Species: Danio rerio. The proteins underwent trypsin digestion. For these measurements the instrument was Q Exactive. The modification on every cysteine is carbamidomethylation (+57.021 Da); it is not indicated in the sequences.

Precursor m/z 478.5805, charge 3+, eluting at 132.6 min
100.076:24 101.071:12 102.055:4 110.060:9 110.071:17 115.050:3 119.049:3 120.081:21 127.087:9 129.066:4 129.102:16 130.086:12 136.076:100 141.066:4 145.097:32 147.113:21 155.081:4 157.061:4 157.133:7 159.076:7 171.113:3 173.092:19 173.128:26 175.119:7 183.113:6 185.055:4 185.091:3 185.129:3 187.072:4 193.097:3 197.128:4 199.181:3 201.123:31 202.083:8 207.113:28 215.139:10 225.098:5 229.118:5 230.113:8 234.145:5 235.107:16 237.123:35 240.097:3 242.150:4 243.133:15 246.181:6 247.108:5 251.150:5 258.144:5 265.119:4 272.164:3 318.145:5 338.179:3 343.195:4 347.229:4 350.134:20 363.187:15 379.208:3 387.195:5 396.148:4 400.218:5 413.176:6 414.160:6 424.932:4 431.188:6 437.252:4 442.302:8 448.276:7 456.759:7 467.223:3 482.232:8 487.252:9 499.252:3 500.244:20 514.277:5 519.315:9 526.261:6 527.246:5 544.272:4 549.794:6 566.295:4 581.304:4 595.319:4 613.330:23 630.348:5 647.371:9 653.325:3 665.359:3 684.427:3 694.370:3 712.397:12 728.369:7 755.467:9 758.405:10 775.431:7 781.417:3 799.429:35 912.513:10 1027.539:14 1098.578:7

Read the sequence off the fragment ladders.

Neutral mass 1432.720 Da (precursor m/z 478.5805, 3+).

y series | from C-terminus | start H2O + H+ (19.018):
y1 147.113: +128.095 = K
y3 363.187: +216.074 = a gap (could be D + T, or E + S, in either order)
y4 500.244: +137.057 = H
y5 613.330: +113.086 = L/I
y6 712.397: +99.067 = V
y7 799.429: +87.032 = S
y8 912.513: +113.084 = L/I
y9 1027.539: +115.026 = D
y10 1098.578: +71.039 = A
MH+ exceeds the last y ion by 335.15, corresponding to a gap (residues unknown)

Together the steps give [335.15 Da]ADLSVLH[216.074 Da]K, with each open stretch written as its mass. Leu and Ile weigh the same, so both are written L.

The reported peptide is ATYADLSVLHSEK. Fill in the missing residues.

ATY accounts for the 335.15 gap (calc. 335.148).
SE accounts for the 216.074 gap (calc. 216.075).
The whole peptide comes to 1432.720 Da, against 1432.720 measured.

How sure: almost certain, 99%
Labelled peaks:
102.055 Imm-E
110.071 Imm-H
129.102 y1-H2O
130.086 y1-NH3
136.076 Imm-Y
145.097 a2
147.113 y1
155.081 b2-H2O
159.076 AD-CO internal
173.092 b2
173.128 LS-CO internal
183.113 LS-H2O internal
187.072 AD internal
201.123 LS internal
207.113 YA-CO internal
225.098 HS internal
229.118 DL internal
235.107 YA internal
237.123 TY-CO internal
247.108 TY-H2O internal
251.150 LH internal
258.144 y2-H2O
265.119 TY internal
318.145 b3-H2O
338.179 LHS internal
350.134 YAD internal
363.187 y3
400.218 y7++
437.252 SVLH internal
456.759 y8++
467.223 LHSE internal
482.232 y4-H2O
500.244 y4
514.277 y9++
549.794 y10++
595.319 y5-H2O
613.330 y5
712.397 y6
781.417 y7-H2O
799.429 y7
912.513 y8
1027.539 y9
1098.578 y10